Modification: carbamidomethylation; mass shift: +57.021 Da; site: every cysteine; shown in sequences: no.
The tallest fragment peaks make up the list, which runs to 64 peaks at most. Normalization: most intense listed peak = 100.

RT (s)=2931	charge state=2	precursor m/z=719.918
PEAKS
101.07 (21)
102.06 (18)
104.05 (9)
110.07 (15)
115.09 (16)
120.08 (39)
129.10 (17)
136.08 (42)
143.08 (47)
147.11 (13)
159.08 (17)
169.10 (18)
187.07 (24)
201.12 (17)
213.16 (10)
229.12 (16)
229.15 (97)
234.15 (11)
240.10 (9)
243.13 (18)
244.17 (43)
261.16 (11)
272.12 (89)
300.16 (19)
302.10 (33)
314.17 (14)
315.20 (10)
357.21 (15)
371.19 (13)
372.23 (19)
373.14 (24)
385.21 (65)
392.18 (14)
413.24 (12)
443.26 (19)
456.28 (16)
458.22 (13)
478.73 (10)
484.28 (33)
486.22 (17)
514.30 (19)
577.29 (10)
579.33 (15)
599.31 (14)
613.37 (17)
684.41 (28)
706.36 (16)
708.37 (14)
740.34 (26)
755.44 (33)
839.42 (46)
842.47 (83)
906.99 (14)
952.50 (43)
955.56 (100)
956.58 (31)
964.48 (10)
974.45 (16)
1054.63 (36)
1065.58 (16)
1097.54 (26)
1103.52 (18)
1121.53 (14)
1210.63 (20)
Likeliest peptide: AAELVLSAAVAAGAPK - very high, 99%
PTMs: none
Chemical formula: C64H111N17O20
Theoretical neutral mass: 1437.8191 Da
Share of listed intensity explained: 48%
Cleavages seen: 12 of 15
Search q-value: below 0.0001
Fragment assignments: 147.11: y1, 244.17: y2, 315.20: y3, 372.23: y4, 443.26: y5, 514.30: y6, 613.37: y7, 842.47: y10, 955.56: y11, 1054.63: y12, 143.08: b2, 272.12: b3, 385.21: b4, 484.28: b5, 129.10: y1-18, 115.09: a2, 357.21: a4, 456.28: a5, 159.08: int(SA), 169.10: int(AP), 201.12: int(LS), 213.16: int(LV), 243.13: int(EL), 314.17: int(AEL), 413.24: int(AELV), 102.06: imm. E
Likely interfering peptide: GEDALIVYDDLSK/2 at m/z 719.36, with 187.07: b2, 234.15: y2, 302.10: b3, 373.14: b4, 486.22: b5, 577.29: y5, 599.31: b6, 740.34: y6, 839.42: y7, 952.50: y8, 1065.58: y9

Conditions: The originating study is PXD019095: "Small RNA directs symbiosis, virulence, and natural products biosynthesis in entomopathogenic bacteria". The biological source of the sample is Photorhabdus laumondii. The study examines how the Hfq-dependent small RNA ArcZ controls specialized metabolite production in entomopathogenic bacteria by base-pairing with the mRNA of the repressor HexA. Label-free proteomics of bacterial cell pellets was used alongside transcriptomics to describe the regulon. The protein sample was treated with trypsin for digestion. Mass spectrometer: Q Exactive.